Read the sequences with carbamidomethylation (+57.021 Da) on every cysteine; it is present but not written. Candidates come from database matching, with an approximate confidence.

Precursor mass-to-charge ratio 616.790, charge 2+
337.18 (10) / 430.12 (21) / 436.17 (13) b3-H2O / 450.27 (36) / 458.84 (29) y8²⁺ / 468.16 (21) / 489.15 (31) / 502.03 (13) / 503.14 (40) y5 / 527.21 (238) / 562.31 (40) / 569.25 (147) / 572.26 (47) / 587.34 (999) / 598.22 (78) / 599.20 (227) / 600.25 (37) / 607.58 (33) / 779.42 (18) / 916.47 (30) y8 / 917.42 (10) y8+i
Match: [Formyl]-CKHFELGGEK
Reliability: less likely
Alternative assignments: n/a
Precursor neutral mass: 1231.565 Da

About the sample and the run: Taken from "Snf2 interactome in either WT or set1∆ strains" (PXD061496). Sampled organism(s): Saccharomyces cerevisiae. Enzyme used for proteolysis: trypsin. Which instrument? Orbitrap Fusion. MS2 resolution: low (0.5 m/z tolerance).